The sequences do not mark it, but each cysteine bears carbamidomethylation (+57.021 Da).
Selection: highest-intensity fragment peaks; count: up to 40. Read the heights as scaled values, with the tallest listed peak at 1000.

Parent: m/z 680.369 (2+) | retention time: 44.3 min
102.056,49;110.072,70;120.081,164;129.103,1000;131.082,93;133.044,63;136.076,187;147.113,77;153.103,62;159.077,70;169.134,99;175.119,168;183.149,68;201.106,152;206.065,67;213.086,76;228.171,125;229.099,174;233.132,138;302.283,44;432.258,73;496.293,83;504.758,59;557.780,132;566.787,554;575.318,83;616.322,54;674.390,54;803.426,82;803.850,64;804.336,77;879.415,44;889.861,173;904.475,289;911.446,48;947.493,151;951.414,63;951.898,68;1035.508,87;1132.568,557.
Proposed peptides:
1) KVPMTEVSEALR - 0.99
Formula: C58H102N16O19S
Monoisotopic mass: 1358.7228 Da
Intensity explained: 39%
Bond coverage: 8 of 11
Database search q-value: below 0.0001
Precursor neutral mass: 1358.723 Da
Explained peaks:
* 1132.568 = y10
* 566.787 = y10++
* 904.475 = y8
* 175.119 = y1
* 557.780 = y10-H2O++
* 228.171 = b2
* 1035.508 = y9
* 575.318 = y5
* 803.426 = y7
* 616.322 = y11++
* 674.390 = y6
* 102.056 = imm E

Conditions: Biological source: Ectocarpus siliculosus. Recorded for this sample: strain: Ec32; material: histones from isolated nuclei; extract: acid-extracted histones, SDS-PAGE gel band, protease digest. The enzyme used for digestion was trypsin. Instrument: Q Exactive HF-X (fragmentation by HCD).